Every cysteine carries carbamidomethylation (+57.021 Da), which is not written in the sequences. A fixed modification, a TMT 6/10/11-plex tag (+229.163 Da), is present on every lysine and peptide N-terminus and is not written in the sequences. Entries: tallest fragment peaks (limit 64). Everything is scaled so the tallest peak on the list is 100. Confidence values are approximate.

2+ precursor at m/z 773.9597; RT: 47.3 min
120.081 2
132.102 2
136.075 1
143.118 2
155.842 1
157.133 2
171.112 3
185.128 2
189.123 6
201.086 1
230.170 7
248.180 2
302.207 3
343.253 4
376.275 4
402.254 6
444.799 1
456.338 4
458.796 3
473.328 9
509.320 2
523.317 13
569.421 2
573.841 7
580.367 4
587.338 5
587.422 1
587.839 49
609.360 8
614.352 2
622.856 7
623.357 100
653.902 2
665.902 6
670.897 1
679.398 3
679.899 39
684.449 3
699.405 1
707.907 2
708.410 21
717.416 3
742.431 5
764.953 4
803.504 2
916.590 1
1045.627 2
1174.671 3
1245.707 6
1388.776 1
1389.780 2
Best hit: KSELEEALGL, very strong
Mods: only the fixed ones
Theoretical neutral mass: 1545.9020 Da
Precursor error: +1.9 ppm
Cleavages seen: 8 of 9
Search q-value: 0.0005
Observed mass: 1545.905 Da
Stretches of unproven order: S2-E3
Peak labels: {"y1+": 132.102, "y2+": 189.123, "y3+": 302.207, "b1+": 587.422, "b3+": 803.504, "b4+": 916.590, "b5+": 1045.627, "b5++": 523.317, "b6+": 1174.671, "b6++": 587.839, "b7+": 1245.707, "b7++": 623.357, "b8++": 679.899, "b9++": 708.410, "y2-H2O+": 171.112, "b7-H2O++": 614.352, "b8-H2O++": 670.897, "b9-H2O++": 699.405, "precursor-H2O++": 764.953, "internal AL-CO": 157.133, "internal AL": 185.128, "internal EA": 201.086, "tag ion": 230.170}

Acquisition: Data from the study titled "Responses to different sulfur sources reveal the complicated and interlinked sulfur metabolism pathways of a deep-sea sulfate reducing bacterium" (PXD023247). The sample comes from Oceanidesulfovibrio marinus. Sample conditions: run type: fraction series; strain: CS1; material: cells. Cleaved with trypsin. Acquired on Q Exactive Plus with HCD.